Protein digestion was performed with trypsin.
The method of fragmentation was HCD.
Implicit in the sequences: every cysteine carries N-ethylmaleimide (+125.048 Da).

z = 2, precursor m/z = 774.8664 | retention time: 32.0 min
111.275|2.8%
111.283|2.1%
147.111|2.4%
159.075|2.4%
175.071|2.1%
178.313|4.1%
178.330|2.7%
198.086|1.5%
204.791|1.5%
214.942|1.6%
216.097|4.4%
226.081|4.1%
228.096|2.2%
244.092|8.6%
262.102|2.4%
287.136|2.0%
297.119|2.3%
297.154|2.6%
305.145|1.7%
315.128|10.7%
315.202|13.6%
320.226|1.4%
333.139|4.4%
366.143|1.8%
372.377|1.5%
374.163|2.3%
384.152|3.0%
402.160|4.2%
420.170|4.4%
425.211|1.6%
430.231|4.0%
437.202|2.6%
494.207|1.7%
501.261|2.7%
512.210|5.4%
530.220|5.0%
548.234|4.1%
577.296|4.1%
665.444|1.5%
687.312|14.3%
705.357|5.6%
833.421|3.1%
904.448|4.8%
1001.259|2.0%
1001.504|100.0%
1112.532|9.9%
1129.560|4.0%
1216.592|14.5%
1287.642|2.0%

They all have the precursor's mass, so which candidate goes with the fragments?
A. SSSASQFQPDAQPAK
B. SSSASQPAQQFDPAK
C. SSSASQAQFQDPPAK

Answer: B
b and y ions that find a matching peak: 12 for A, 17 for B and 12 for C.

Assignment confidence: almost certain, 99%
Fragment annotation: 147.111 (y1) | 159.075 (int(SA)) | 175.071 (b2) | 198.086 (int(SQ-H2O)) | 216.097 (int(SQ)) | 244.092 (b3-H2O) | 262.102 (b3) | 287.136 (int(ASQ)) | 297.154 (int(QPA)) | 305.145 (a4) | 315.128 (b4-H2O) | 315.202 (y3) | 333.139 (b4) | 402.160 (b5-H2O) | 420.170 (b5) | 425.211 (int(QPAQ)) | 430.231 (y4) | 501.261 (y9++) | 530.220 (b6-H2O) | 548.234 (b6) | 577.296 (y5) | 687.312 (int(PAQQFD)) | 705.357 (y6) | 833.421 (y7) | 904.448 (y8) | 1001.504 (y9) | 1112.532 (y10-NH3) | 1129.560 (y10) | 1216.592 (y11) | 1287.642 (y12)